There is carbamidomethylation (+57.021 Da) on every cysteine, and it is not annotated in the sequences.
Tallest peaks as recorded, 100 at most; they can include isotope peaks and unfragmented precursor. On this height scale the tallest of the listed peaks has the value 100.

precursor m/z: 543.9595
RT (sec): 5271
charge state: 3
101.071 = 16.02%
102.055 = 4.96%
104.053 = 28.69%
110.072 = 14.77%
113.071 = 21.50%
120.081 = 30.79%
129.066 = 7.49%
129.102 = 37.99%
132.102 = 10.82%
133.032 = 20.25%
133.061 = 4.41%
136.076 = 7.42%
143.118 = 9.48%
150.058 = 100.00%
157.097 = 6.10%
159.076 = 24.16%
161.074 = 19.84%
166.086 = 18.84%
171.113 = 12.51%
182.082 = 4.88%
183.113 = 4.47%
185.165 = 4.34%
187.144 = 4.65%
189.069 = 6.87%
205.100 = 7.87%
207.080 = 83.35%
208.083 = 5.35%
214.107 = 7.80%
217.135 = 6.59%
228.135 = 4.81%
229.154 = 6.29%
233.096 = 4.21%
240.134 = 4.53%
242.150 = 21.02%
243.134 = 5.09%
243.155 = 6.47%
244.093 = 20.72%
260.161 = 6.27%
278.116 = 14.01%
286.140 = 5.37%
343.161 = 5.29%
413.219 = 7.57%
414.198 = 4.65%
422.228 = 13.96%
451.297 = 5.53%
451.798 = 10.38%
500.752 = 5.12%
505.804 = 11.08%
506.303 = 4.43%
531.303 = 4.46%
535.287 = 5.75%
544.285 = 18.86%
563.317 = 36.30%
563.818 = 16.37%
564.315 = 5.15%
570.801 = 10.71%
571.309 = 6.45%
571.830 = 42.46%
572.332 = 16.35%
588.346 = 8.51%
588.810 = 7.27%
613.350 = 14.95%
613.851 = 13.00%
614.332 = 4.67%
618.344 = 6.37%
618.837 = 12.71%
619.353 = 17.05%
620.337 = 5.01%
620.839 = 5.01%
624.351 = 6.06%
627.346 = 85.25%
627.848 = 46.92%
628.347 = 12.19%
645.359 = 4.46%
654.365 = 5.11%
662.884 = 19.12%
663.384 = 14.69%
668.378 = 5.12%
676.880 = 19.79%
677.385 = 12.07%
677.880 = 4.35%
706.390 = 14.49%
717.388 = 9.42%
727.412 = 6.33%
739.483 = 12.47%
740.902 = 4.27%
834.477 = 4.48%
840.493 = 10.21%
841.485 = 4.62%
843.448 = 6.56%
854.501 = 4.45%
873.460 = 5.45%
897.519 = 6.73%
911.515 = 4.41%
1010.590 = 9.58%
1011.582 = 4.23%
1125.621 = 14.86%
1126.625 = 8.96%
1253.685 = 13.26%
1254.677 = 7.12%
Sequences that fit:
#1 KDVDRIIGLDQVAGM (confidence 99%)
PTMs: none | Theoretical neutral mass: 1628.8556 Da | Matched intensity: 47% | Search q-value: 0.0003 | Protein match: Myosin-9 (MYH9, P35579) | Protein positions: 613-627 | Protein's organism: Homo sapiens | Residues whose order the peaks leave open: K1-R5
Ions assigned:
ion	m/z
y1	150.058
y2	207.080
y3	278.116
b5	614.332
b6	727.412
b7	840.493
b8	897.519
b9	1010.590
b9(2+)	505.804
b10	1125.621
b10(2+)	563.317
b11	1253.685
b11(2+)	627.346
b12(2+)	676.880
b14(2+)	740.902
y2-18	189.069
b11-18(2+)	618.344
b11-17(2+)	618.837
int VAG	228.135
int GLD	286.140
int DQV	343.161
int GLDQ	414.198
Imm-Q	101.071
Imm-M	104.053
y2 isotope	208.083
b9(2+) isotope	506.303
b10(2+) isotope	563.818
b10(2+) 2nd isotope	564.315
b11(2+) isotope	627.848
b11(2+) 2nd isotope	628.347
b12(2+) isotope	677.385
b12(2+) 2nd isotope	677.880
b10 isotope	1126.625

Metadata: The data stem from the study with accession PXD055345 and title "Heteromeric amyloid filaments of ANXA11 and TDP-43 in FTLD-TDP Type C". Material from Homo sapiens was analysed. Sample details: material: prefrontal cortex, sarkosyl-insoluble filament extract; clinical group: FTLD-TDP type C; extract: sarkosyl-insoluble, chymotrypsin digest; fraction: 3. Digestion was done with chymotrypsin. Note that the data were acquired on Q Exactive Plus with HCD fragmentation.